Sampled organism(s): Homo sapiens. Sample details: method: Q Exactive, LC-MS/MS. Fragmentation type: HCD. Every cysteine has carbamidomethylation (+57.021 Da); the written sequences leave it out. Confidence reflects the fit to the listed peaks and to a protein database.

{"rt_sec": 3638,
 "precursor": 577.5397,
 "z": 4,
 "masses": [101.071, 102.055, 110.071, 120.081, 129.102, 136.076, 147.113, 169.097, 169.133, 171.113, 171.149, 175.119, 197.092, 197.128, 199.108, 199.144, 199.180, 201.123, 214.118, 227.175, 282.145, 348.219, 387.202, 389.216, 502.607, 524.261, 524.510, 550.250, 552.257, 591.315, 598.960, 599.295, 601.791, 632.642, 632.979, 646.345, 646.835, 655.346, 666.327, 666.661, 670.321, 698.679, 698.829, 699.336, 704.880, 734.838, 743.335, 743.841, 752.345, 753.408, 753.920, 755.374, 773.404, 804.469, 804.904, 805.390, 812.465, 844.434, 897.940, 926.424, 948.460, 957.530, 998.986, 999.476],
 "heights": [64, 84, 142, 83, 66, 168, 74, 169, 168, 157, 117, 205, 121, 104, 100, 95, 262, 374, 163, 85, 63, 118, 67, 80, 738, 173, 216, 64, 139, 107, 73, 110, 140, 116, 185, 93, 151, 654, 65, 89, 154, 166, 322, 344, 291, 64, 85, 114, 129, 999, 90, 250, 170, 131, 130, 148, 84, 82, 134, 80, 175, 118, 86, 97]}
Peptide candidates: {"VNPTTGEVIGHVAEGDRADVDR": "firm, 99%"}
Mods: none
Theoretical neutral mass: 2306.1251 Da
Intensity explained: 36%
From protein: Aldehyde dehydrogenase X, mitochondrial (ALDH1B1, P30837)
Position in protein: 57-78
Taxon: Homo sapiens
Precursor neutral mass: 2306.130 Da
Fragment matches: {"102.055": "imm E", "110.071": "imm H", "175.119": "y1", "197.092": "b2-17", "214.118": "b2", "389.216": "y3", "524.261": "y20^4", "524.510": "y20^4 isotope", "552.257": "y10^2", "598.960": "y17^3", "599.295": "y17^3 isotope", "601.791": "y11^2", "632.642": "y18^3", "632.979": "y18^3 isotope", "666.327": "y19^3", "666.661": "y19^3 isotope", "670.321": "y12^2", "698.679": "y20^3", "698.829": "y13^2", "699.336": "b7", "755.374": "y14^2", "804.904": "y15^2", "897.940": "y17^2", "948.460": "y18^2", "998.986": "y19^2"}